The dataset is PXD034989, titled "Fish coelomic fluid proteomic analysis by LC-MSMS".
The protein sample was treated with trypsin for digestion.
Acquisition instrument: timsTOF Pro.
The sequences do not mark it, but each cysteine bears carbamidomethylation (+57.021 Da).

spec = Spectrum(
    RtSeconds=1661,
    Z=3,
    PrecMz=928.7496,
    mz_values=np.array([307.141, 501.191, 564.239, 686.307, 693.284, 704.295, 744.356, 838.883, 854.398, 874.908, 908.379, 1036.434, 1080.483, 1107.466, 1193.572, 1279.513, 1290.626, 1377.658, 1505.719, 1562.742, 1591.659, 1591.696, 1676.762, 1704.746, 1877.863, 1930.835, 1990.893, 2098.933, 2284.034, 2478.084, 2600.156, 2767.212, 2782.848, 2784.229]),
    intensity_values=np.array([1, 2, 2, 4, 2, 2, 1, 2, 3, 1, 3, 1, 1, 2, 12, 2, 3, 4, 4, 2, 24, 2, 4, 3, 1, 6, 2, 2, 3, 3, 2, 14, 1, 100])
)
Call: SPNSDGKPAPELPSQGDAQNTEEQCK [high]
Formula: C112H178N34O47S
Mass error: -1.2 ppm
Explained intensity: 89%
Source protein: Fibulin-1 (fbln1, A0A6P6JCM0)
Location: 141-166
Observed mass: 2783.227 Da
Residues the ladder does not order: S1-P2, N3-D5, G6-K7, P8-A9, P10-E11, E23-Q24, C25-K26
Annotated peaks: y2 307.14, b5 501.19, y4 564.24, b7 686.31, y5 693.28, y12(2+) 704.30, b15-H2O(2+) 744.36, b9 854.40, b18(2+) 874.91, y7 908.38, y8 1036.43, b11 1080.48, y9 1107.47, b12 1193.57, y11 1279.51, b13 1290.63, b14 1377.66, b15 1505.72, b16 1562.74, y14 1591.66, y15 1704.75, y17 1930.84, b20 1990.89, y19 2098.93, y21 2284.03, b24 2478.08, y24 2600.16, p 2784.23